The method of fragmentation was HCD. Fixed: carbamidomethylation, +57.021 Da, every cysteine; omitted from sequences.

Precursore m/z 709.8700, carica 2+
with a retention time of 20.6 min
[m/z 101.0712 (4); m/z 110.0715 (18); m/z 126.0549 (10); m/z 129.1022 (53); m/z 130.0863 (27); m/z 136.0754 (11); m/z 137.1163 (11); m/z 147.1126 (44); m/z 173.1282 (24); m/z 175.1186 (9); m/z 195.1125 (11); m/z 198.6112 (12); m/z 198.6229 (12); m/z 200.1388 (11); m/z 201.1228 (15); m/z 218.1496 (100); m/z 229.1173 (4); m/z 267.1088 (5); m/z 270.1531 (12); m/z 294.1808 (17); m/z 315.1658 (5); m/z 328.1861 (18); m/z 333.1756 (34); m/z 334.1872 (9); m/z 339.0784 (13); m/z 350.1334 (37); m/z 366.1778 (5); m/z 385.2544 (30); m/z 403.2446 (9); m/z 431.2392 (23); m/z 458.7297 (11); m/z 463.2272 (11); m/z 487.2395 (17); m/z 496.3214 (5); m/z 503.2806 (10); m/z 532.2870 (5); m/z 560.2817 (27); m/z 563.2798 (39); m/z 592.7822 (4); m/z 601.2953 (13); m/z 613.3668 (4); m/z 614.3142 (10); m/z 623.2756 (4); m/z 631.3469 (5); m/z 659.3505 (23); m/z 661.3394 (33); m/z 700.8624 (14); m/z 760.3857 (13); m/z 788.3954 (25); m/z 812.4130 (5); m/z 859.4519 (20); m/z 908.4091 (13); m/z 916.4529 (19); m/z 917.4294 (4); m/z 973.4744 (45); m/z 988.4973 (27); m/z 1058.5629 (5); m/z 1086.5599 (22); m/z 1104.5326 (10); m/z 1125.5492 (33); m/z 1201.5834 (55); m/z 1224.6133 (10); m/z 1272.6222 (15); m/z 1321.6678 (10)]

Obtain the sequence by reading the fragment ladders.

The precursor is at m/z 709.8700, its charge is 2+, and its neutral mass is 1417.725 Da.

y series, read from the C-terminus, starting from water plus a proton (19.018):
y1 147.1126: +128.0948 = K
y2 218.1496: +71.0370 = A
y3 333.1756: +115.0260 = D
y5 503.2806: +170.1050 = a gap that may be A + V, or G + L/I (this step gives no order)
y7 760.3857: +257.1051 = a gap that may be A + W, or E + Q (this step gives no order)
y8 859.4519: +99.0662 = V
y9 988.4973: +129.0454 = E
y10 1125.5492: +137.0519 = H
y11 1224.6133: +99.0641 = V
y12 1321.6678: +97.0545 = P
Spacing between the final y ion and MH+: 97.06 = P

The b ladder begins at 1.007 (a proton) and is read from the N-terminus:
b2 195.1125: +194.1052 = possibly P + P
b3 294.1808: +99.0683 = V
b4 431.2392: +137.0584 = H
b5 560.2817: +129.0425 = E
b6 659.3505: +99.0688 = V
b7 788.3954: +129.0449 = E
b8 916.4529: +128.0575 = Q
b9 973.4744: +57.0215 = G
b10 1086.5599: +113.0855 = L/I
b11 1201.5834: +115.0235 = D
b12 1272.6222: +71.0388 = A
The last b ion falls 128.10 short of MH+ minus water, which corresponds to K

Match: PPVHEVEQGIDAK, calculated mass 1417.720 Da. The mass differences alone cannot distinguish L from I.

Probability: 99%
Peak annotations:
- Q immonium, 101.0712
- H immonium, 110.0715
- y1-H2O, 129.1022
- y1-NH3, 130.0863
- y1, 147.1126
- b2, 195.1125
- y2-H2O, 200.1388
- y2-NH3, 201.1228
- y2, 218.1496
- EV internal, 229.1173
- HE internal, 267.1088
- b3, 294.1808
- y3-H2O, 315.1658
- y3, 333.1756
- PVH internal, 334.1872
- VHE internal, 366.1778
- a4, 403.2446
- b4, 431.2392
- b8++, 458.7297
- PVHE internal, 463.2272
- b9++, 487.2395
- y5, 503.2806
- a5, 532.2870
- b5, 560.2817
- y10++, 563.2798
- b11-NH3++, 592.7822
- b11++, 601.2953
- y6-NH3, 614.3142
- b6, 659.3505
- y12++, 661.3394
- parent-H2O++, 700.8624
- y7, 760.3857
- b7, 788.3954
- y8, 859.4519
- b8, 916.4529
- b9, 973.4744
- y9, 988.4973
- a10, 1058.5629
- b10, 1086.5599
- y10, 1125.5492
- b11, 1201.5834
- y11, 1224.6133
- b12, 1272.6222
- y12, 1321.6678